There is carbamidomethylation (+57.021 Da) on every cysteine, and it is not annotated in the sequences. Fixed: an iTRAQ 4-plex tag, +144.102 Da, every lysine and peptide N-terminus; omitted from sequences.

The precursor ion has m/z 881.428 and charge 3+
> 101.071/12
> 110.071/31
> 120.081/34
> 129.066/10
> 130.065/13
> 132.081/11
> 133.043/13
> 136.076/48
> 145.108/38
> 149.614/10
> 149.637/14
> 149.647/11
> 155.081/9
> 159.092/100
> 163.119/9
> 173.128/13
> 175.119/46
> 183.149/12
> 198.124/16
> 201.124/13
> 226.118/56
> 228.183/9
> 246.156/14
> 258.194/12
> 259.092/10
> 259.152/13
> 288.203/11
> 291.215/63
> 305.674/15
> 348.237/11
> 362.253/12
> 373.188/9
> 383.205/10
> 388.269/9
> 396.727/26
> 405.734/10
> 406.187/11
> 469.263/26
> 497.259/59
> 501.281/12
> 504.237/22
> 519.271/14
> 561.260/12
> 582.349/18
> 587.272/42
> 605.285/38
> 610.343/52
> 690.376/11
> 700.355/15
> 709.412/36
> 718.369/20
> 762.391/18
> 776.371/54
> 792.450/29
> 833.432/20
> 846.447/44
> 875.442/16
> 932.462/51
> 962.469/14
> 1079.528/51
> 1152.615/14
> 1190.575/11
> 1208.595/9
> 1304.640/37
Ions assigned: 175.119 (y1 +R) | 846.447 (y7) | 258.194 (b1 +I) | 501.281 (b3 +DQ) | 762.391 (b5 +FN) | 833.432 (b6 +A) | 962.469 (b7 +E) | 383.205 (y3-NH3) | 101.071 (imm(Q)) | 120.081 (imm(F)) | 136.076 (imm(Y)) | 159.092 (imm(W)) | 145.108 (cleaved tag)
Candidate sequences:
1. IDQFNAEEEAYGWVPSVYPQR | 0.90
Theoretical neutral mass: 2641.2571 Da
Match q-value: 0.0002
Source protein: Dynein axonemal heavy chain 7 (Dnah7c, A0A087WR13)
Location: 736-756
Measured neutral mass: 2641.262 Da

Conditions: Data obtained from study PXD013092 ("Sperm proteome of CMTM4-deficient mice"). The sample under study is from Mus musculus. Sample details: material: sperm; itraq mix: Cmtm4 knockout and wild type. The digesting enzyme was trypsin. What were the spectra measured on? Q Exactive.